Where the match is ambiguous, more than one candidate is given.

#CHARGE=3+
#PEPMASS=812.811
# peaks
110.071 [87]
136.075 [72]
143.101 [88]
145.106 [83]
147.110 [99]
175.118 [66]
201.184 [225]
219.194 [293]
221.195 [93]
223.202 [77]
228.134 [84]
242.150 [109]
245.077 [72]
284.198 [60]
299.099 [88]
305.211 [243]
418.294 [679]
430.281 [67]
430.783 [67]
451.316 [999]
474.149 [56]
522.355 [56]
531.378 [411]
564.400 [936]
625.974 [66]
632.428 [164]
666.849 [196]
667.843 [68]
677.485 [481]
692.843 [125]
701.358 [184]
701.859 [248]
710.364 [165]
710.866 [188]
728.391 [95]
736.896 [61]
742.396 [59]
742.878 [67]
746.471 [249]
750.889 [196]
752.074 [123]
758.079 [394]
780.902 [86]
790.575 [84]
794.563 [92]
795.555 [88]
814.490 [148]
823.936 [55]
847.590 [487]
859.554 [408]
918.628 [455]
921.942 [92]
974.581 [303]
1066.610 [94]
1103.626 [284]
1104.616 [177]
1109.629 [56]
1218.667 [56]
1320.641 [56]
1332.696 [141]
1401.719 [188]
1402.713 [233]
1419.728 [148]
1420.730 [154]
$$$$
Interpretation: (itraq8)-ILTNLDENDSVAGLLLK(itraq8)
Confidence in the match: very high
Chemical formula: C94[13C]14H186N26[15N]2O34
Calculated monoisotopic mass: 2435.4097 Da
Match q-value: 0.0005
Organism: Phaeodactylum tricornutum
Observed mass: 2435.411 Da
Residues the ladder does not order: N8-D9
Peak annotations: int NL (228.134); int AGL (242.150); int DE (245.077); int GLL (284.198); tag ion (305.211); b_1 (418.294); y_1 (451.316); int DEND (474.149); b_2 (531.378); y_2 (564.400); b_3 (632.428); y_3 (677.485); b_4 (746.471); y_4 (790.575); y_5 (847.590); b_5 (859.554); y_6 (918.628); b_6 (974.581); b_7 (1103.626); b_9 (1332.696); b_10-H2O (1401.719); b_10-NH3 (1402.713); b_10 (1419.728); b_10 13C (1420.730)

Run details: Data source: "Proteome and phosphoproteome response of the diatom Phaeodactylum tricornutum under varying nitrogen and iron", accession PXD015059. The sample was sourced from Phaeodactylum tricornutum. The peptides result from digestion with trypsin. MS used: LTQ Orbitrap Velos.